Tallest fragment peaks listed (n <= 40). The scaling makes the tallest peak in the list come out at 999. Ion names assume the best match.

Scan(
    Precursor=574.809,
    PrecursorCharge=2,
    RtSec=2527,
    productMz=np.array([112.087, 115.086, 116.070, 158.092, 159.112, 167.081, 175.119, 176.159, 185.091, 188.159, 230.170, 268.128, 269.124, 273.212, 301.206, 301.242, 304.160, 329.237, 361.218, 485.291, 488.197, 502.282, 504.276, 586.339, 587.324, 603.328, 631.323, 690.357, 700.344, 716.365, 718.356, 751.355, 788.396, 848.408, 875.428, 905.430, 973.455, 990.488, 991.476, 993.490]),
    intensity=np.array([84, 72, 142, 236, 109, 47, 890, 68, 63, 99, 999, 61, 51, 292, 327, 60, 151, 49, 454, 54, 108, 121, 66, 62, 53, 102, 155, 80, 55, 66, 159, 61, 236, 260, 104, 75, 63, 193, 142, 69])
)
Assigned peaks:
ion	m/z
y1+ +R	175.119
y3+ +SV	361.218
y7+	751.355
y8+ +P	848.408
b1+ +[+229.1629]-A	301.206
b3+ +PS	485.291
b4+ +T	586.339
b6+ +SD	788.396
b7+ +S	875.428
y1-NH3+	158.092
a1+	273.212
PS-H2O internal	167.081
PS internal	185.091
PSTSD internal	488.197
R-NH3 immonium	112.087
cleaved tag	230.170
Assignment: [+229.1629]-APSTSDSVR, probability 99%
Formula: C44[13C]4H82N13[15N]O18 | Calculated mass: 1147.6036 Da | Intensity explained: 65% | Cleavages seen: 7 of 8 | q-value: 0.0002 | Protein match: Transcription elongation factor A protein 1 (TCEA1, P23193) | Protein positions: 133-141 | Protein's organism: Homo sapiens

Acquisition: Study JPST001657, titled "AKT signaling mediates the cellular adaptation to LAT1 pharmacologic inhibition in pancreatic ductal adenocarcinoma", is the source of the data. Taxonomy: Homo sapiens. Sample conditions: strain: MIA PaCa-2; material: cells. Cleavage enzyme: trypsin. The mass spectrometer was Q Exactive.